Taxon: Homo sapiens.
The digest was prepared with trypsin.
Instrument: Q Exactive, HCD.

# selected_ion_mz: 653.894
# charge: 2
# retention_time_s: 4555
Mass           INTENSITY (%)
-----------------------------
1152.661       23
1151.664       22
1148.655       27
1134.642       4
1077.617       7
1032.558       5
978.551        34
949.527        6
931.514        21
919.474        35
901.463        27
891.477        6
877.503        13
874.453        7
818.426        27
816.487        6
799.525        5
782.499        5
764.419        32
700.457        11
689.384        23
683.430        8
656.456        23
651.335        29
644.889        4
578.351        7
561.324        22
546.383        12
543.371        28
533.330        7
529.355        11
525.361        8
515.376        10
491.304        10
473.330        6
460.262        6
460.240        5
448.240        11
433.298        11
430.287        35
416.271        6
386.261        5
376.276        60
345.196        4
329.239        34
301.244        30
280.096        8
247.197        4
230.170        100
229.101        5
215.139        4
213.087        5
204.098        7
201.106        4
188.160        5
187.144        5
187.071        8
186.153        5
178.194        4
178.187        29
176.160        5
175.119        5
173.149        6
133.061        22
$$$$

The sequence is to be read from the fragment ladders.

Given a precursor m/z of 653.894 and a charge of 2+, the neutral mass equals 1305.773 Da.

y ladder from the C-terminus, baseline water + proton = 19.018:
y1 376.276: +357.258 = K(+229.16)
y2 491.304: +115.028 = D
y3 651.335: +160.031 = C(+57.02)
y4 764.419: +113.084 = L/I
y5 877.503: +113.084 = L/I
y6 978.551: +101.048 = T
End of the y ladder to MH+: 328.23 = V with the terminal +229.16

b ions, from the N-terminus, starting at a proton (1.007):
b1 329.239: +328.232 = V with the terminal +229.16
b2 430.287: +101.048 = T
b3 543.371: +113.084 = L/I
b4 656.456: +113.085 = L/I
b5 816.487: +160.031 = C(+57.02)
b6 931.514: +115.027 = D
Step from the last b ion to MH+ less water: 357.26 = K(+229.16)

(tmt)-VTILC(cam)DK(tmt) matches; calculated mass 1305.773 Da. Note that the steps do not separate L from I.

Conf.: firm, 99%
Identified fragments: 230.17 = whole tag, 301.24 = a(1), 329.24 = b(1), 376.28 = y(1), 430.29 = b(2), 491.30 = y(2), 515.38 = a(3), 525.36 = b(3)-H2O, 543.37 = b(3), 644.89 = precursor-H2O^2, 651.34 = y(3), 656.46 = b(4), 764.42 = y(4), 816.49 = b(5), 877.50 = y(5), 931.51 = b(6), 978.55 = y(6)